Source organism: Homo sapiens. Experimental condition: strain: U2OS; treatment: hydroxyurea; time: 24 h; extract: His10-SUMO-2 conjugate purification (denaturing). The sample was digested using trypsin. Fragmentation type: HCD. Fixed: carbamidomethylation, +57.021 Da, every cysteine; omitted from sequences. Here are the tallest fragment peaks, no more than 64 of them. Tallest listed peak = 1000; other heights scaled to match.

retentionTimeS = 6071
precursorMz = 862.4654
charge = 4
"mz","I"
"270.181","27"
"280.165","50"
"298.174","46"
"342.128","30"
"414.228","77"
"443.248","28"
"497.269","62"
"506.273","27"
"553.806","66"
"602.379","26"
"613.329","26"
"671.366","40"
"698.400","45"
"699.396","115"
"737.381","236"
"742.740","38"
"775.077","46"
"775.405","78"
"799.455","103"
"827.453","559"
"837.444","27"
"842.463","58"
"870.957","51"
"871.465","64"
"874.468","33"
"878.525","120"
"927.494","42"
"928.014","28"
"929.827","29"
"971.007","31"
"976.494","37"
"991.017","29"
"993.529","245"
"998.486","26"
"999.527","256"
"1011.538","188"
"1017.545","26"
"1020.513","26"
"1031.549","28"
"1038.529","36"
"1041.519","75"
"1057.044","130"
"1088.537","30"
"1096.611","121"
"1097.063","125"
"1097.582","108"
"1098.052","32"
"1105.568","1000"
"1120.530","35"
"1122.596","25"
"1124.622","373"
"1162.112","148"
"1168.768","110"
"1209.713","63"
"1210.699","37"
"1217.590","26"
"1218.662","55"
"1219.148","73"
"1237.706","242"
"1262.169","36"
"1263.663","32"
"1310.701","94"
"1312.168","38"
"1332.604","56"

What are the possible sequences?
#1 (carb)-ILRSWQPSILPDGSIFSRVEEDYLWRIK | 0.99

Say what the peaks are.
1105.568 y18^2, 827.453 b6, 1124.622 b9, 999.527 y16^2, 993.529 b8-18, 1237.706 b10, 737.381 y18^3, 1011.538 b8, 1162.112 y19^2, 1057.044 y17^2, 1097.063 y18-17^2, 878.525 y6, 699.396 b5, 1097.582 y27^3, 799.455 a6, 1310.701 y22^2, 775.405 y19^3 isotope, 414.228 b6^2, 553.806 b9-18^2, 871.465 y13^2 isotope, 1209.713 a10, 497.269 b8-18^2, 870.957 y13^2, 280.165 PSI-18 internal, 298.174 PSI internal, 775.077 y19^3, 927.494 b16^2, 1262.169 y21^2, 991.017 y16-17^2, 270.181 b2, 506.273 b8^2, 602.379 y4, 1122.596 y8

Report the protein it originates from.
Zinc finger MYM-type protein 2 (ZMYM2, Q9UBW7), residues 1178 to 1205.